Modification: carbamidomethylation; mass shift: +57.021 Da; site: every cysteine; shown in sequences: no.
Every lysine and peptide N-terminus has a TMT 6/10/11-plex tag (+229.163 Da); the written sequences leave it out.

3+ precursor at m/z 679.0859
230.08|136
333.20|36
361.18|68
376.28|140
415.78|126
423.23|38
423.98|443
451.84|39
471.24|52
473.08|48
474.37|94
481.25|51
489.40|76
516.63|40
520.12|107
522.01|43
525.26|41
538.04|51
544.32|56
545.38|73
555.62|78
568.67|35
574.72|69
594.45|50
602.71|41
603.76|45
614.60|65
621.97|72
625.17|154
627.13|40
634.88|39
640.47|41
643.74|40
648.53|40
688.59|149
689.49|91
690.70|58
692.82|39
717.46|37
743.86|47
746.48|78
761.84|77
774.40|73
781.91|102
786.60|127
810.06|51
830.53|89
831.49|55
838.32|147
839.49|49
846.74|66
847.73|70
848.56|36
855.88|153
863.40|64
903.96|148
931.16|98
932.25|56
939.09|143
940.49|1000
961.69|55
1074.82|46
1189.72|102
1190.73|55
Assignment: MLADTSLLDKLK
Reliability: 0.99
Modifications: only the fixed ones
Chemical formula: C83[13C]12H166N17[15N]3O25S
Matched intensity: 31%
Neutral mass: 2034.236 Da
Order taken from the database: T5-S6, L8-D9
Assignments:
- 333.20: a1
- 361.18: b1
- 376.28: y1
- 415.78: b6-H2O++
- 423.98: y3++
- 474.37: b2
- 489.40: y2
- 545.38: b3
- 594.45: y6++
- 688.59: y8++
- 781.91: y10++
- 830.53: b11++
- 838.32: y11++
- 846.74: y3
- 1074.82: y5
- 1189.72: b9
- 1190.73: b9 13C

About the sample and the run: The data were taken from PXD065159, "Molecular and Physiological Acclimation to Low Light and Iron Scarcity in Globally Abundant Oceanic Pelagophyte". The specimen is from Pelagomonas calceolata. Conditions of this sample: strain: CCMP1756; material: cells; medium: Aquil synthetic seawater; mixed conditions: iron replete, deplete and resupply at high and low light, day and night, plus pooled reference; fraction: 10. Peptides were produced with trypsin as the protease. The fragmentation method was CID, and the measurements were made on LTQ Orbitrap Velos. Expect fragment mass errors of up to 0.5 m/z.